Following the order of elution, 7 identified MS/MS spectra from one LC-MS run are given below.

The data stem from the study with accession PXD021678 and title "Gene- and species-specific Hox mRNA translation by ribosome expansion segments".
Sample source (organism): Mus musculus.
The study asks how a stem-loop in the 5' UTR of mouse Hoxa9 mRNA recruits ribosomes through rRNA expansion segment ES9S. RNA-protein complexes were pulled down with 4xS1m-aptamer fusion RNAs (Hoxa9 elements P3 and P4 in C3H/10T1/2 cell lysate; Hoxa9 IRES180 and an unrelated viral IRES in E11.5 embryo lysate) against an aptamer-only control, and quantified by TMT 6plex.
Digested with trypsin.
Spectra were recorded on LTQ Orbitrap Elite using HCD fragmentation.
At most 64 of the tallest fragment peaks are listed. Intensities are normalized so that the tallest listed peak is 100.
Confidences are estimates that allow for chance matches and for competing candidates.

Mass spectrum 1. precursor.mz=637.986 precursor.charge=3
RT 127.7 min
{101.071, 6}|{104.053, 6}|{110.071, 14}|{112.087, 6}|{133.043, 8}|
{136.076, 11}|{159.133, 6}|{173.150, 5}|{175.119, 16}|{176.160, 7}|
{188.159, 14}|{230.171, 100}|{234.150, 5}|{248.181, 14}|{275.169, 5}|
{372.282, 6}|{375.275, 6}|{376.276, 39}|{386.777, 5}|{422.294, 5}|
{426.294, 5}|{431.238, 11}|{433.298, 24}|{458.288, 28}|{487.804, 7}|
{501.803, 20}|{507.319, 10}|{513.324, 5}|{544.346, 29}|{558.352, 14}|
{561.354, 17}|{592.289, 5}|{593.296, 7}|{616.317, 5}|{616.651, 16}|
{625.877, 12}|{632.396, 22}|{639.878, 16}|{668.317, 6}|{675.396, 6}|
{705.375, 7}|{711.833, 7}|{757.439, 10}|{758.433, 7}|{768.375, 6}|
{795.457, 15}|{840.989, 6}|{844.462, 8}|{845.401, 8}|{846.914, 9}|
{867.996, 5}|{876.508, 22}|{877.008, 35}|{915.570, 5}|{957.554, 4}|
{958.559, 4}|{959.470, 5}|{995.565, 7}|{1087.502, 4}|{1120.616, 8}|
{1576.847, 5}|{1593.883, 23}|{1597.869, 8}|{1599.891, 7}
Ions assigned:
- y1, 175.119
- y5, 592.289
- y6, 705.375
- y7(2+), 431.238
- y12(2+), 668.317
- y13(2+), 711.833
- y14(2+), 768.375
- y8-NH3, 959.470
- b2-CH4SO, 426.294
- b3-CH4SO, 513.324
- precursor-CH4SO(3+), 616.651
- imm Q, 101.071
- imm M, 104.053
- imm R-NH3, 112.087
- imm C(cam), 133.043
- cleaved tag, 230.171
Peptide candidates:
* [TMT6plex]-M[Oxidation]LSC[Carbamidomethyl]AGADRLQTGMR [90%]
Intensity explained: 28% | Precursor neutral mass: 1910.936 Da | Residues whose order the peaks leave open: C4-D8, Q11-M14

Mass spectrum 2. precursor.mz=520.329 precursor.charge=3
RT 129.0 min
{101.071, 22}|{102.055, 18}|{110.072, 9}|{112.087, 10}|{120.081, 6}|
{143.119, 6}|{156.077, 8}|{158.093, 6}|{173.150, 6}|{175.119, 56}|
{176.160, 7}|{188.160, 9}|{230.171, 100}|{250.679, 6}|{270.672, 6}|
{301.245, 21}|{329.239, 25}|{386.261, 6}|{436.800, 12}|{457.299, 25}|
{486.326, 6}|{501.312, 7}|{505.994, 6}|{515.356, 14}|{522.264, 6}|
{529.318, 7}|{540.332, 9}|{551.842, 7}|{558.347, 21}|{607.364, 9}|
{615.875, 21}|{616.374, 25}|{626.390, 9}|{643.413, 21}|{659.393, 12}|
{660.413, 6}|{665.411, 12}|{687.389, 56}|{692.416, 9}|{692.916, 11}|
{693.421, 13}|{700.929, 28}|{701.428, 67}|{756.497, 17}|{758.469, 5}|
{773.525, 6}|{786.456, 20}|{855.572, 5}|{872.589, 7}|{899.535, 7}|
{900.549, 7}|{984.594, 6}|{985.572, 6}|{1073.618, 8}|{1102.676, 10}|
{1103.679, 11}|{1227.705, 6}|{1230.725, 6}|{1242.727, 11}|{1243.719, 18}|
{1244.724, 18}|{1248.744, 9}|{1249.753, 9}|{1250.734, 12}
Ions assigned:
- y1, 175.119
- y4, 773.525
- y5, 872.589
- y5(2+), 436.800
- y6(2+), 501.312
- y7, 1102.676
- y7(2+), 551.842
- y8, 1230.725
- y8(2+), 615.875
- b1, 329.239
- b2, 457.299
- b3, 558.347
- b4, 687.389
- b5, 786.456
- b6, 899.535
- y1-NH3, 158.093
- y2-NH3, 515.356
- y3-NH3, 643.413
- y4-NH3, 756.497
- y5-NH3, 855.572
- y6-NH3, 984.594
- y8-NH3(2+), 607.364
- b3-H2O, 540.332
- a1, 301.245
- a4, 659.393
- int. QK[TMT6plex], 486.326
- imm Q, 101.071
- imm E, 102.055
- imm R-NH3, 112.087
- cleaved tag, 230.171
- y8(2+)+i, 616.374
- y7+i, 1103.679
Peptide candidates:
* [TMT6plex]-VQTEVLQK[TMT6plex]R [99%]
Intensity explained: 63% | Precursor neutral mass: 1557.965 Da | Residues whose order the peaks leave open: Q7-K8

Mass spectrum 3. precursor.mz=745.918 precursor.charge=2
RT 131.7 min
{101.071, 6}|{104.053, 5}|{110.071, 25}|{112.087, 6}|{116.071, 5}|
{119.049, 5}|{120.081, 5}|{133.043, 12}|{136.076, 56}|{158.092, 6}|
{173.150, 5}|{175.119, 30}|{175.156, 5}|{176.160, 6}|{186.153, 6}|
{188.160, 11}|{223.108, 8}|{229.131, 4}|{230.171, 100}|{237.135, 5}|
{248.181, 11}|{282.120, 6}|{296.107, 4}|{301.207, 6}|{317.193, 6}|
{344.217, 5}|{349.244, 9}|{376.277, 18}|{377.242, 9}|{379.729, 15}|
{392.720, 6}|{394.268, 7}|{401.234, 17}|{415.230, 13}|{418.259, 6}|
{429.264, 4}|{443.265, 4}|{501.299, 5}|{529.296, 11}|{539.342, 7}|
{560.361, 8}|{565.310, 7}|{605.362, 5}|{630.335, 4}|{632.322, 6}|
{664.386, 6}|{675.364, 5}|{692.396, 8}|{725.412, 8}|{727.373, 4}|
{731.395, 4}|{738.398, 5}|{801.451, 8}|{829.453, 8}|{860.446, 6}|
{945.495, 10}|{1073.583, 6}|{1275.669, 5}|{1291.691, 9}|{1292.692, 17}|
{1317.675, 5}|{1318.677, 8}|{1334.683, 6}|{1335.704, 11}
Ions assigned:
- y1, 376.277
- y3, 560.361
- b1, 301.207
- b4, 632.322
- b5, 731.395
- b6, 860.446
- imm M, 104.053
- cleaved tag, 230.171
Peptide candidates:
* [TMT6plex]-AAMEVEAPSK[TMT6plex] [90%]
Intensity explained: 23% | Precursor neutral mass: 1489.821 Da | Residues whose order the peaks leave open: A2-E4, P8-S9

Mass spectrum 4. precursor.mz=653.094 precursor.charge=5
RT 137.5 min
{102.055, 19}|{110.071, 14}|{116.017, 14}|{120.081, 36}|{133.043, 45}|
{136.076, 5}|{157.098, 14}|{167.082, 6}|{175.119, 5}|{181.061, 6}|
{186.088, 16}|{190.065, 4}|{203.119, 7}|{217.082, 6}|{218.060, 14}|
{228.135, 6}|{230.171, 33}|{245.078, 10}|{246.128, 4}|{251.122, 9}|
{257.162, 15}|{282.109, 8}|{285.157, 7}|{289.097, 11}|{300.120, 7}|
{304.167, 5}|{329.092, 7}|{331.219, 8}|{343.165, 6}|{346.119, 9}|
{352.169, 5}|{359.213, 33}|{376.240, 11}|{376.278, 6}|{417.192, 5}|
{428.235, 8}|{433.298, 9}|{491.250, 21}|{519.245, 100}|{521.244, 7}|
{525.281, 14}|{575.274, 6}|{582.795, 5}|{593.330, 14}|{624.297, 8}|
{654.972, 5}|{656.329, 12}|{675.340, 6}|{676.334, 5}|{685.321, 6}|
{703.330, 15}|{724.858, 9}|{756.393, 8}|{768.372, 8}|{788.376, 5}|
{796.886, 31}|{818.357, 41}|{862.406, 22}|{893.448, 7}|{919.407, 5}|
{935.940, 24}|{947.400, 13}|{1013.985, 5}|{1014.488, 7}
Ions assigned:
- y1, 376.278
- y2, 433.298
- y3, 593.330
- y4, 756.393
- y5, 893.448
- y6(2+), 525.281
- y7(2+), 582.795
- y8(2+), 656.329
- y9(2+), 724.858
- y10(2+), 768.372
- y11(2+), 796.886
- y12(2+), 862.406
- y12(3+), 575.274
- y13(2+), 935.940
- y13(3+), 624.297
- y15(2+), 1013.985
- b1, 359.213
- b2, 519.245
- b4, 703.330
- b5, 818.357
- b6, 947.400
- y11-NH3(2+), 788.376
- b4-H2O, 685.321
- a1, 331.219
- a2, 491.250
- a4, 675.340
- a6, 919.407
- int. GV, 157.098
- int. GAG, 186.088
- int. C[Carbamidomethyl]G-CO, 190.065
- int. DE-CO, 217.082
- int. C[Carbamidomethyl]G, 218.060
- int. AGV, 228.135
- int. DE, 245.078
- int. PSD-H2O, 282.109
- int. GAGV, 285.157
- int. C[Carbamidomethyl]GA, 289.097
- int. PSD, 300.120
- int. GVF, 304.167
- int. C[Carbamidomethyl]GAG, 346.119
- imm E, 102.055
- imm H, 110.071
- imm F, 120.081
- imm C(cam), 133.043
- imm Y, 136.076
- cleaved tag, 230.171
- y15(2+)+i, 1014.488
Peptide candidates:
* [TMT6plex]-EC[Carbamidomethyl]PSDEC[Carbamidomethyl]GAGVFMGSHFDRHYC[Carbamidomethyl]GK[TMT6plex] [99%]
Intensity explained: 85% | Precursor neutral mass: 3260.434 Da | Residues whose order the peaks leave open: P3-S4, C7-A9, G10-V11

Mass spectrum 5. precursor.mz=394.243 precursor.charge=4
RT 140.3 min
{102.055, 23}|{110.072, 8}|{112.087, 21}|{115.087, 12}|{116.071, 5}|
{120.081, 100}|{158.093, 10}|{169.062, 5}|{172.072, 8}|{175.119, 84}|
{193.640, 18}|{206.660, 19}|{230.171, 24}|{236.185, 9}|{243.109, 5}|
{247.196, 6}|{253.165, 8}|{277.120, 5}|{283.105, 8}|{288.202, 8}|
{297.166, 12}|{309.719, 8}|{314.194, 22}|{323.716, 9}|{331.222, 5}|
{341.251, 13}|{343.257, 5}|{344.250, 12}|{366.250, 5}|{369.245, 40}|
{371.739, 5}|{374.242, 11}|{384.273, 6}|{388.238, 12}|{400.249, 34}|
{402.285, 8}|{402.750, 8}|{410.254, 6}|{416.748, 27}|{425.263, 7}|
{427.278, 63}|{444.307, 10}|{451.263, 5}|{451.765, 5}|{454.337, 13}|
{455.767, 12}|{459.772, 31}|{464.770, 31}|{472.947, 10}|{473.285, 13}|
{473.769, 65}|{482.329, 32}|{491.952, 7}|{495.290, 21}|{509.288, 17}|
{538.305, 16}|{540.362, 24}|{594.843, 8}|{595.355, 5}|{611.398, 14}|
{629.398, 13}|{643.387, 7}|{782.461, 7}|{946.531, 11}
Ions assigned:
- y1, 175.119
- y2, 331.222
- y3, 444.307
- y6(2+), 371.739
- y7(2+), 400.249
- y8(2+), 464.770
- y9(2+), 538.305
- y10(2+), 594.843
- b1(2+), 193.640
- b3(2+), 323.716
- b4(2+), 388.238
- b5(2+), 416.748
- b6, 946.531
- b6(2+), 473.769
- b7(2+), 509.288
- y1-NH3, 158.093
- y2-NH3, 314.194
- y3-NH3, 427.278
- y4-NH3, 540.362
- y5-NH3, 611.398
- y7-NH3, 782.461
- y8-H2O(2+), 455.767
- b2-NH3, 482.329
- b3-NH3, 629.398
- int. GN, 172.072
- int. GNA, 243.109
- int. FE, 277.120
- imm E, 102.055
- imm R-NH3, 112.087
- imm F, 120.081
- cleaved tag, 230.171
Peptide candidates:
* [TMT6plex]-RLFEGNALLRR [99%]
Intensity explained: 68% | Precursor neutral mass: 1572.943 Da | Residues whose order the peaks leave open: none

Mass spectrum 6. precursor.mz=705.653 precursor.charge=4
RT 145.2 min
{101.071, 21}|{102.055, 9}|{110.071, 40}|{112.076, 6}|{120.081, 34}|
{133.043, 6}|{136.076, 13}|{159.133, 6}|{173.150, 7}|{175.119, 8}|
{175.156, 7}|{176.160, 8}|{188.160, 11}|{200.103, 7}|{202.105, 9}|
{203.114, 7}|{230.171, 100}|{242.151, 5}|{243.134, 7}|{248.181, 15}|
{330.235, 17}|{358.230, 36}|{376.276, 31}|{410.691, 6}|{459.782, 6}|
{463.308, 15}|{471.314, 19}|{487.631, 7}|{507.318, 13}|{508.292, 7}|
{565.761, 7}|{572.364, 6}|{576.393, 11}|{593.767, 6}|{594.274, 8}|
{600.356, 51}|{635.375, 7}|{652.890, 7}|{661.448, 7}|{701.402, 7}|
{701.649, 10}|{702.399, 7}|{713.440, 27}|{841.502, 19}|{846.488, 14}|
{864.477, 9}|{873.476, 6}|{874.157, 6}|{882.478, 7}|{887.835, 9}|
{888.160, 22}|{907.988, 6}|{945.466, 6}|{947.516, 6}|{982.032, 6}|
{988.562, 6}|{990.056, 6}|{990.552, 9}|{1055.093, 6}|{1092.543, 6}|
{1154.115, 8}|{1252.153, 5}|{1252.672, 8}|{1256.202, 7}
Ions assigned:
- y1, 376.276
- y2, 507.318
- y3, 635.375
- y6, 947.516
- y7(2+), 652.890
- y8(3+), 487.631
- y13(2+), 990.056
- b1, 358.230
- b2, 471.314
- b3, 600.356
- b4, 713.440
- b5, 841.502
- b6, 988.562
- a1, 330.235
- a3, 572.364
- precursor-NH3(4+), 701.402
- imm Q, 101.071
- imm E, 102.055
- imm F, 120.081
- cleaved tag, 230.171
- precursor-NH3(4+)+i, 701.649
- y13(2+)+i, 990.552
Peptide candidates:
* [TMT6plex]-QIEIQFAQGDRK[TMT6plex]TPNQMK[TMT6plex] [99%]
Intensity explained: 55% | Precursor neutral mass: 2818.583 Da | Residues whose order the peaks leave open: A7-D10, T13-N15

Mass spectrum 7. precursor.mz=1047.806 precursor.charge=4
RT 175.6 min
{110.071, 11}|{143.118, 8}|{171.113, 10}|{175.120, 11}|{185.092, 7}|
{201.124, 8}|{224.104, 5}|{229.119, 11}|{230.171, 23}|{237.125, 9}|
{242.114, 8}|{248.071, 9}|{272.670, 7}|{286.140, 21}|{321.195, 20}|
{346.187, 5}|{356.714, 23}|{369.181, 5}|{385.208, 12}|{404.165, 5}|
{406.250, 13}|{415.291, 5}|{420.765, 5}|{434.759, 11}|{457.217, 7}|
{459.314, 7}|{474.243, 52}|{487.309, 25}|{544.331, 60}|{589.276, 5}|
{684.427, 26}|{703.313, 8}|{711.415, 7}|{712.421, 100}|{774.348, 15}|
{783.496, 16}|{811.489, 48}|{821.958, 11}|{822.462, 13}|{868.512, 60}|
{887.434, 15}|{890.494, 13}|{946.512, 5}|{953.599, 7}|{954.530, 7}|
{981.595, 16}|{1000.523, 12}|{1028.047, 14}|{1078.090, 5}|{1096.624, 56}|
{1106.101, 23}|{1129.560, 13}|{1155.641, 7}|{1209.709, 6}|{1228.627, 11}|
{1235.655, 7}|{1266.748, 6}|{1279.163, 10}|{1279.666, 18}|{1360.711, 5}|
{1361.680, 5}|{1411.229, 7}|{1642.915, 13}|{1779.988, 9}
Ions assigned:
- y1, 175.120
- y3, 346.187
- y4, 474.243
- y5, 589.276
- y6, 703.313
- y7, 774.348
- y8, 887.434
- y9, 1000.523
- y10, 1129.560
- y11, 1228.627
- y13, 1642.915
- y13(2+), 821.958
- y14, 1779.988
- y14(2+), 890.494
- y15(2+), 954.530
- y16(2+), 1028.047
- y18(2+), 1106.101
- y19(2+), 1155.641
- y20(2+), 1235.655
- y21(2+), 1279.163
- y22(2+), 1360.711
- y23(2+), 1411.229
- b2, 487.309
- b3, 544.331
- b3(2+), 272.670
- b4(2+), 321.195
- b5, 712.421
- b5(2+), 356.714
- b6, 811.489
- b6(2+), 406.250
- b7, 868.512
- b7(2+), 434.759
- b8, 981.595
- b9, 1096.624
- b10, 1209.709
- b11, 1266.748
- y4-NH3, 457.217
- a2, 459.314
- a5, 684.427
- a6, 783.496
- a8, 953.599
- int. AV-CO, 143.118
- int. AV, 171.113
- int. ID-CO, 201.124
- int. ID, 229.119
- int. SC[Carbamidomethyl], 248.071
- int. GID, 286.140
- int. VGID, 385.208
- int. SC[Carbamidomethyl]VG, 404.165
- int. K[TMT6plex]G, 415.291
- imm H, 110.071
- cleaved tag, 230.171
- y13(2+)+i, 822.462
- y21(2+)+i, 1279.666
Peptide candidates:
* [Acetyl]-SK[TMT6plex]GPAVGIDLGTTYSC[Carbamidomethyl]VGVFQHGK[TMT6plex]VEIIANDQGNR [99%]
Intensity explained: 94% | Precursor neutral mass: 4187.195 Da | Residues whose order the peaks leave open: S1-K2, G18-V19, G23-K24, G33-N34